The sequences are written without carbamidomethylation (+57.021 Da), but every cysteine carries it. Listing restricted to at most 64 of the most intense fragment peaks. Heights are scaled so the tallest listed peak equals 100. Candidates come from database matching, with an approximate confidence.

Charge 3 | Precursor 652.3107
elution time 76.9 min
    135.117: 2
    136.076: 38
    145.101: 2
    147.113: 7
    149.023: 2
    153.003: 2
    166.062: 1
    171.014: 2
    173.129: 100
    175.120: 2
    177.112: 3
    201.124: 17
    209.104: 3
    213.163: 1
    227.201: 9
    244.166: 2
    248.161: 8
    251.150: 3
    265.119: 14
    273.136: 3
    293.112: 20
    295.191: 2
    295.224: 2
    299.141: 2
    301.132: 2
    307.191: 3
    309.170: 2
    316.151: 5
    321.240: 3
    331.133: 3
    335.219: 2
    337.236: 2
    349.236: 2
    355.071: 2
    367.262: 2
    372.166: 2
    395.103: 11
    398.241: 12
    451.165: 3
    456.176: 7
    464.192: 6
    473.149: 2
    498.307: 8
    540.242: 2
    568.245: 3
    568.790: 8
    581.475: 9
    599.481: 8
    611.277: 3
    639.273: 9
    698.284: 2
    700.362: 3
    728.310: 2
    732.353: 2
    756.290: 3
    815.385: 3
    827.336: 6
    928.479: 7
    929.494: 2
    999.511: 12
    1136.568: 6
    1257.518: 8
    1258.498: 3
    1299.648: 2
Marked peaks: a2+ = 173.13 | immonium Y = 136.08 | internal-YE = 293.11 | b2+ = 201.12 | internal-YE-CO = 265.12 | y9+ = 999.51 | y2+ = 248.16 | y10++ = 568.79 | y4+ = 498.31 | internal-YEY = 456.18 | y8+ = 928.48 | y1+ = 147.11 | internal-YYH = 464.19 | y10+ = 1136.57 | internal-LDS = 316.15 | internal-HA = 209.10 | internal-HL = 251.15 | internal-YH-CO = 273.14 | y6+ = 700.36 | y7+ = 815.39 | internal-YH = 301.13 | internal-YHA = 372.17 | y11+ = 1299.65
Top hit: SIYEYYHALDSDHLTK
Reliability: 0.99
Elemental formula: C89H127N21O29; Precursor error: -0.3 ppm; Matched intensity: 66%; Bond coverage: 10 of 15; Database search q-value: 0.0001; Protein match: Hypoxia-inducible factor 1-alpha (HIF1A, Q16665); Residues: 274-289; Precursor neutral mass: 1953.910 Da

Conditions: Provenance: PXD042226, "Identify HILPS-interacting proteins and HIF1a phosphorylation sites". The sample was sourced from Homo sapiens. Conditions of this sample: material: in vitro kinase reaction (recombinant GST-HIF1a); treatment: kinase: PLK1 K82R (kinase-dead control). Cleavage enzyme: trypsin. The measurements used Q Exactive as the mass spectrometer and HCD for fragmentation.